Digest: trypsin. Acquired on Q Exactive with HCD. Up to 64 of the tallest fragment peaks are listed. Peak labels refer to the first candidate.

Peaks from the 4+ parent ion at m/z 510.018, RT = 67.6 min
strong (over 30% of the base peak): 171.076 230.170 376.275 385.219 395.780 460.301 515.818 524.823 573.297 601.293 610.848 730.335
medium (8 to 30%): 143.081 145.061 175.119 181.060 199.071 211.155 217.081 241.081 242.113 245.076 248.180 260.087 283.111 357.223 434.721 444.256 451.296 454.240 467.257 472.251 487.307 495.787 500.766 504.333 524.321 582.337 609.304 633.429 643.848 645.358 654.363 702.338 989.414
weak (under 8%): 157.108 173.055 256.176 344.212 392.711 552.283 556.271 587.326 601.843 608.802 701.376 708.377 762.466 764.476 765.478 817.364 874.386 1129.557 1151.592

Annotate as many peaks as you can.
376.28 is y1; 395.78 is y3++; 460.30 is y4++; 524.82 is y5++; 582.34 is y6++; 610.85 is y7++; 654.36 is y8++; 256.18 is b2; 385.22 is b3; 472.25 is b4; 601.29 is b5; 730.34 is b6; 817.36 is b7; 874.39 is b8; 989.41 is b9; 451.30 is y4-H2O++; 515.82 is y5-H2O++; 601.84 is y7-H2O++; 645.36 is y8-H2O++; 454.24 is b4-H2O; 357.22 is a3; 444.26 is a4; 573.30 is a5; 702.34 is a6; 145.06 is int. SG; 173.06 is int. GD; 199.07 is int. ES-H2O; 217.08 is int. ES; 245.08 is int. DE; 260.09 is int. SGD; 230.17 is tag ion

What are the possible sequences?
RVESEESGDEEGK(+229.16)K(+229.16) (prob. 0.99)

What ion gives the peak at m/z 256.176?
The peak at m/z 256.176 is b2: the first 2 residues (RV), charge 1+.

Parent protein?
Protein phosphatase 1 regulatory subunit 7 (PPP1R7, Q15435), residues 21 to 34.

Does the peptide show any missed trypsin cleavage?
Uncut after R1 and K13; total 2.

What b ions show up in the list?
b2, b3, b4, b5, b6, b7, b8 and b9.